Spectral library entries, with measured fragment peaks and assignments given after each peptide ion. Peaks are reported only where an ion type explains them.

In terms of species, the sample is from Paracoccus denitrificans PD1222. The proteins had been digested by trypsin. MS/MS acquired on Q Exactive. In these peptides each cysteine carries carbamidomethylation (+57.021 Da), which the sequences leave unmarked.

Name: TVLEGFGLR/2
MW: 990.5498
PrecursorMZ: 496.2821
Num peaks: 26
72.082 98 immonium V
74.061 42 a1
84.045 15 immonium E-H2O
86.097 406 immonium L/I
102.055 13 immonium E
120.081 49 immonium F
158.093 14 y1-NH3
173.129 999 a2
175.119 77 y1
183.113 17 b2-H2O
185.164 22 internal VL-CO
201.124 357 b2
213.160 14 internal VL
215.139 73 internal LE-CO
243.134 59 internal LE
262.119 13 internal GFG
300.155 16 internal LEG
314.207 29 b3
328.198 16 y3-NH3
345.226 23 y3
492.292 24 y4
532.290 12 y5-NH3
549.315 252 y5
660.344 22 y6-H2O
678.357 205 y6
791.441 472 y7
Probability: 0.99

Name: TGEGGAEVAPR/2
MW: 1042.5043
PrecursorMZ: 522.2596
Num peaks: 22
74.061 335 a1
84.045 198 immonium E-H2O
102.056 424 immonium E
131.082 270 a2
141.066 138 b2-H2O
159.077 972 b2
175.119 195 y1
187.072 246 internal GE
244.091 57 internal GEG
255.144 48 y2-NH3
260.124 49 a3
272.171 307 y2
288.119 137 b3
343.207 439 y3
442.279 355 y4
462.728 71 y10-H2O++
571.320 406 y5
642.357 229 y6
699.383 292 y7
756.400 999 y8
885.441 172 y9
942.455 77 y10
Probability: 0.99

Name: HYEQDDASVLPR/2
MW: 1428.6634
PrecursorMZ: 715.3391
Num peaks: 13
110.072 999 immonium H
112.088 54 immonium R-NH3
175.119 207 y1
255.144 65 y2-NH3
272.172 197 y2
273.135 616 a2
301.129 682 b2
412.163 84 b3-H2O
642.390 285 y6
757.416 90 y7
1000.496 183 y9
1129.544 522 y10
1292.594 215 y11
Probability: 0.99